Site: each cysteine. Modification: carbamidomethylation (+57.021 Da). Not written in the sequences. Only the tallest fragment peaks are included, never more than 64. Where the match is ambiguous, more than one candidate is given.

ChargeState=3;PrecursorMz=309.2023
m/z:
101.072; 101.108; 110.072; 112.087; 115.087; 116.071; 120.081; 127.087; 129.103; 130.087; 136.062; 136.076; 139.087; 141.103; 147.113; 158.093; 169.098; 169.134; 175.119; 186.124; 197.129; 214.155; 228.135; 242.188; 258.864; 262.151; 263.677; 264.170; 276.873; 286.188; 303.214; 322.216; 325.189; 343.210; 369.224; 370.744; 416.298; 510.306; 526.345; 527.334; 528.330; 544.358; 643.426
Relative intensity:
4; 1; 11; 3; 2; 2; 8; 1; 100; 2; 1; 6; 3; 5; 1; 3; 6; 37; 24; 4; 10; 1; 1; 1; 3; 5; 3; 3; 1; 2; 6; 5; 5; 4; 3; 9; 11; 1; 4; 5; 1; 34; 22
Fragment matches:
* 175.119 = y(1)
* 303.214 = y(2)
* 416.298 = y(3)
* 544.358 = y(4)
* 643.426 = y(5)
* 322.216 = y(5)(2+)
* 370.744 = y(6)(2+)
* 186.124 = b(2)
* 510.306 = b(5)
* 158.093 = y(1)-NH3
* 286.188 = y(2)-NH3
* 526.345 = y(4)-H2O
* 527.334 = y(4)-NH3
* 264.170 = y(4)-NH3(2+)
* 169.098 = b(2)-NH3
* 325.189 = internal-PVQ
* 101.072 = imm. Q
* 101.108 = imm. K
* 112.087 = imm. R-NH3
Peptide call: GKPVQLKR
How sure: firm
Calculated mass: 924.5869 Da; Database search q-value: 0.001; Order not fixed by the main ion series: G1-K2

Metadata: Sample origin: Neurospora crassa. The sample: strain: FGSC 2489; genotype: wild type; medium: Vogel's salts, pre-grown on 2% sucrose; treatment: cellobiose; dose: 0.5%; time: 2 minute. Digestion of the proteins employed trypsin. Instrument used: Q Exactive.